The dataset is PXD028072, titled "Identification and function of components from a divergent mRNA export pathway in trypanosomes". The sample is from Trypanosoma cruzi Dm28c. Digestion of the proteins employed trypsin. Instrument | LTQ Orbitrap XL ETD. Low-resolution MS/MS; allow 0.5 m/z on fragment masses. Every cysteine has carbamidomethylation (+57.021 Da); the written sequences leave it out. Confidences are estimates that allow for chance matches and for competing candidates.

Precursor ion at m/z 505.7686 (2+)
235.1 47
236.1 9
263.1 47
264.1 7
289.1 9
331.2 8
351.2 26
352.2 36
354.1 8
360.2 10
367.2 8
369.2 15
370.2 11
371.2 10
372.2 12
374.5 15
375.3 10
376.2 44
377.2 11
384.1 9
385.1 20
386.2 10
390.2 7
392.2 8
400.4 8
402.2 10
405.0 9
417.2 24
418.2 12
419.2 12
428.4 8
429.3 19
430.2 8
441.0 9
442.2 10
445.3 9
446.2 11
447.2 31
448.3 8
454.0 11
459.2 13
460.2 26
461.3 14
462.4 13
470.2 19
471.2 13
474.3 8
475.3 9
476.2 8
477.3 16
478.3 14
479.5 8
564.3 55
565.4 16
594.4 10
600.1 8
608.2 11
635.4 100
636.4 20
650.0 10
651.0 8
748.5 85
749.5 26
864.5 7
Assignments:
235.1: a(2)
263.1: b(2)
289.1: y(3)
376.2: b(3)
377.2: b(3) isotope
417.2: y(4)
447.2: b(4)
564.3: y(5)
565.4: y(5) isotope
635.4: y(6)
636.4: y(6) isotope
748.5: y(7)
749.5: y(7) isotope
864.5: b(8)
Ranking:
#1 DFLAFQAAK [99%]
PTMs: none
Molecular formula: C48H71N11O13
Share of listed intensity explained: 47%
Backbone bonds with an ion: 6 of 8
Neutral mass: 1009.523 Da
Order taken from the database: D1-F2